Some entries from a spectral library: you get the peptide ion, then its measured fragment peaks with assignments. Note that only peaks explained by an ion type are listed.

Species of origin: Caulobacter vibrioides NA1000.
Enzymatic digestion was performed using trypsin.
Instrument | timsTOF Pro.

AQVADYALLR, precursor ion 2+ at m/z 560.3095
299.1667	38	b(3)
472.3216	5	y(4)
635.3847	34	y(5)
750.4064	40	y(6)
821.4478	92	y(7)
920.5184	100	y(8)
1030.5604	17	y(9)-H2O
1031.5515	24	y(9)-NH3
Reliability: 99%

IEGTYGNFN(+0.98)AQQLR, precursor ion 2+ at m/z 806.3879
373.2064	10	a(4)
401.2035	24	b(4)
536.2744	10	a(5)
544.3170	23	y(4)
564.2675	7	b(5)
615.3592	31	y(5)
676.3182	12	y(12)-H2O²⁺
718.3011	17	b(7)-NH3
730.3819	100	y(6)
735.3317	10	b(7)
749.8438	8	y(13)²⁺
864.3893	12	b(8)-H2O
877.4550	34	y(7)
882.4021	19	b(8)
991.4966	19	y(8)
1048.5129	48	y(9)
1049.5200	56	y(9) M+1
1211.5902	49	y(10)
1369.6560	16	y(12)
Reliability: 99%